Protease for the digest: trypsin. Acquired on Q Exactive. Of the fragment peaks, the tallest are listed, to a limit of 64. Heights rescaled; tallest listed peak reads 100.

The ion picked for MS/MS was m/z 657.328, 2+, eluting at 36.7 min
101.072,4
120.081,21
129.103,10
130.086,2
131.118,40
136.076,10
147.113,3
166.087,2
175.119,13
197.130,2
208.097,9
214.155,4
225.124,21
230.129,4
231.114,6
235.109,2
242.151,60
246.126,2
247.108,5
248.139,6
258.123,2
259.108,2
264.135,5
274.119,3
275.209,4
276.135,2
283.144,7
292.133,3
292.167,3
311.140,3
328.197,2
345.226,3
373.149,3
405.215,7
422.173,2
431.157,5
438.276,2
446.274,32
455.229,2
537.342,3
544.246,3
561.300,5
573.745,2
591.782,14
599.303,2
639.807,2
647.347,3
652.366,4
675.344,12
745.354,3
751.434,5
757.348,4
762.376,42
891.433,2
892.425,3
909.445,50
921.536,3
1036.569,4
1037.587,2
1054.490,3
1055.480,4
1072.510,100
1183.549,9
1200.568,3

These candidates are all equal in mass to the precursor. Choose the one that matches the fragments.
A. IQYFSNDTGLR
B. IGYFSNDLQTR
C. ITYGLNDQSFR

A: IQYFSNDTGLR. Series b and y, matched ions: 12 for A, 2 for B and 2 for C.

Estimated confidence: 99%
Explained peaks: 101.072 = imm(Q) | 120.081 = imm(F) | 136.076 = imm(Y) | 175.119 = y1 | 214.155 = a2 | 225.124 = b2-17 | 235.109 = internal-FS | 242.151 = b2 | 283.144 = internal-YF-28 | 311.140 = internal-YF | 328.197 = y3-17 | 345.226 = y3 | 405.215 = b3 | 446.274 = y4 | 455.229 = y8^2+ | 561.300 = y5 | 591.782 = y10-18^2+ | 675.344 = y6 | 745.354 = y7-17 | 762.376 = y7 | 891.433 = y8-18 | 892.425 = y8-17 | 909.445 = y8 | 1054.490 = y9-18 | 1055.480 = y9-17 | 1072.510 = y9 | 1183.549 = y10-17 | 1200.568 = y10
Another precursor seems to contribute: QFNGLVDVYKK, 2+, precursor 655.86. Ions: 147.113 = y1 | 275.209 = y2 | 276.135 = b2 | 438.276 = y3 | 537.342 = y4 | 652.366 = y5 | 751.434 = y6